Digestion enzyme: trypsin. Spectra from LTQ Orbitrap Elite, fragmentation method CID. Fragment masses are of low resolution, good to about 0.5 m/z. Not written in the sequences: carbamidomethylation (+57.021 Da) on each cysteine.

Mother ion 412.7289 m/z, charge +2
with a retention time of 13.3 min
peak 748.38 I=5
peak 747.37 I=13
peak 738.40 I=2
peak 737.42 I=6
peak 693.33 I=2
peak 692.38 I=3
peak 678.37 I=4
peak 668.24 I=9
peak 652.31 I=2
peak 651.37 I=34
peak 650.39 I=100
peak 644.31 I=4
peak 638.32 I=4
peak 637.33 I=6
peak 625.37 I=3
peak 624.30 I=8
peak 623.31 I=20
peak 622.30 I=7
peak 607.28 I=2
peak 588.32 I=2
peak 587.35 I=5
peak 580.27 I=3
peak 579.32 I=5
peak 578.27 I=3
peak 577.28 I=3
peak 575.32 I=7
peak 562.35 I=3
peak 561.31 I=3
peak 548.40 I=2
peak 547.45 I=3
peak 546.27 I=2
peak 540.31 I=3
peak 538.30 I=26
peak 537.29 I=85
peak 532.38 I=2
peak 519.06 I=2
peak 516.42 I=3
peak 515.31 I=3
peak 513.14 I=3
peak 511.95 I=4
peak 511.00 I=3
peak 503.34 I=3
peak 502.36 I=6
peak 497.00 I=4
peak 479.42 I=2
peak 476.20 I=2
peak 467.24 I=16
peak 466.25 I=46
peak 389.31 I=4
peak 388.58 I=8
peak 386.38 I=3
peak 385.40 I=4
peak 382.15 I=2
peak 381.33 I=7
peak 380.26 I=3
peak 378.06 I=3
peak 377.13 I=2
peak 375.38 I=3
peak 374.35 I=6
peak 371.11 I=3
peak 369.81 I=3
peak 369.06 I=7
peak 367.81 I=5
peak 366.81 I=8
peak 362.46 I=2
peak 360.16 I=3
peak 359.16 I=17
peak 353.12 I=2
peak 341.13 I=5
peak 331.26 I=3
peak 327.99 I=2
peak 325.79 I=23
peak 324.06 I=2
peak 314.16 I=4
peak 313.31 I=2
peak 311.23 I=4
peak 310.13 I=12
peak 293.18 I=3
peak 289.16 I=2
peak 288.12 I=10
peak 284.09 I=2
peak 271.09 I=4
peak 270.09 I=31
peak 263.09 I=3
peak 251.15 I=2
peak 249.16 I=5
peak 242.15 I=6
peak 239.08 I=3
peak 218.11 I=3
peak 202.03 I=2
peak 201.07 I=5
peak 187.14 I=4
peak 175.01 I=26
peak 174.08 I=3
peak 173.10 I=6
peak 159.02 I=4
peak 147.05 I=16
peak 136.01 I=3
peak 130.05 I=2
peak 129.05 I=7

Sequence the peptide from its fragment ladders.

In neutral form, the 2+ precursor at m/z 412.7289 has a mass of 823.443 Da.

y-ion series, C-terminus onward, starting at 19.018 (water plus a proton):
y2 310.13: +291.11 = perhaps C(+57.02) + M, or K/Q + Y (order unknown)
y 466.25: +156.12 = perhaps R, or G + V (order unknown)
y 537.29: +71.04 = A
y 650.39: +113.10 = L/I
y 737.42: +87.03 = S
From the last y ion up to MH+: 87.03 = S

b ladder, starting at 1.007 for a proton, read from the N-terminus:
b2 175.01: +174.00 = tentatively S + S
b3 288.12: +113.11 = L/I
b4 359.16: +71.04 = A
b 515.31: +156.15 = perhaps R, or G + V (order unknown)
b 678.37: +163.06 = Y
Remaining mass between the last b ion and MH+ - H2O: 128.07 = K/Q

These singly charged ions give only part of the sequence: SSLA<156.15>Y(K/Q). L stands for leucine or isoleucine, which have the same mass.

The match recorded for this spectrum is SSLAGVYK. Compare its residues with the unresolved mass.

GV accounts for the 156.15 gap (calc. 156.090).
Peptide mass: 823.444 Da (calculated).

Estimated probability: 99%
Annotated peaks: 310.13 = y2 +YK, 466.25 = y4 +GV, 537.29 = y5 +A, 650.39 = y6 +L, 325.79 = y6^2, 737.42 = y7 +S, 175.01 = b2 +SS, 288.12 = b3 +L, 359.16 = b4 +A, 515.31 = b6 +GV, 678.37 = b7 +Y, 270.09 = b3-H2O, 341.13 = b4-H2O, 147.05 = y1 or a2, 136.01 = immonium Y, 360.16 = b4 isotope, 467.24 = y4 isotope, 538.30 = y5 isotope, 651.37 = y6 isotope, 738.40 = y7 isotope